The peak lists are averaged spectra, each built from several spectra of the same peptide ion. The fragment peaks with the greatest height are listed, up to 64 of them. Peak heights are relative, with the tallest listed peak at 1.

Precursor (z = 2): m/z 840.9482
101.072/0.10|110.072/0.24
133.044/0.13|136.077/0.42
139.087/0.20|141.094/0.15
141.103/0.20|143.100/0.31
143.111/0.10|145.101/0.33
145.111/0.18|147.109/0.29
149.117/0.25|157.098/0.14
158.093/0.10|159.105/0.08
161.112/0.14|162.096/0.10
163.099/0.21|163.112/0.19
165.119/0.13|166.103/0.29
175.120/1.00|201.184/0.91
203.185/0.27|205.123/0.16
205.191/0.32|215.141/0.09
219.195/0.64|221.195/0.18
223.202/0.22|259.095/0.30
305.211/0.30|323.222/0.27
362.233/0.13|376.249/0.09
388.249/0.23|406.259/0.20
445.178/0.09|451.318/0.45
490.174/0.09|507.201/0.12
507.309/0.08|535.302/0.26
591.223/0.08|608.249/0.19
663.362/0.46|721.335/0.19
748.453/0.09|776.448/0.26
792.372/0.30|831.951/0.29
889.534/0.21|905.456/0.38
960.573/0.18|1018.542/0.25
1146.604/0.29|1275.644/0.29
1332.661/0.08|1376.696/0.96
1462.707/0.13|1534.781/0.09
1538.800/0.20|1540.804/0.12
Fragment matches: 175.120 -> y1, 663.362 -> b3, 905.456 -> y8, 305.211 -> cleaved tag, 792.372 -> y7, 1275.644 -> y11, 831.951 -> parent-18(2+), 1146.604 -> y10, 535.302 -> b2, 776.448 -> b4, 1018.542 -> y9, 889.534 -> b5, 406.259 -> b1, 608.249 -> y5, 721.335 -> y6, 960.573 -> b6, 133.044 -> imm. C(cam), 507.201 -> y4, 158.093 -> y1-17, 101.072 -> imm. Q, 490.174 -> y4-17, 748.453 -> a4, 591.223 -> y5-17, 507.309 -> a2
Best hit: (itraq8)-TEQILALTGC(cam)DR (almost certain, 99%)
Mods: an iTRAQ 8-plex tag on the N-terminus and carbamidomethylation on C10 | Chemical formula: C63[13C]7H121N20[15N]O24S | Calculated mass: 1679.8819 Da | Matched intensity: 37% | Bond coverage: 9 of 11 | Protein match: Transaldolase A (talA, P0A867) | Position in protein: 229-240 | Species: Escherichia coli | Residues whose order the peaks leave open: G9-D11

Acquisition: The analysed material came from Escherichia coli. How were the ions fragmented? By HCD.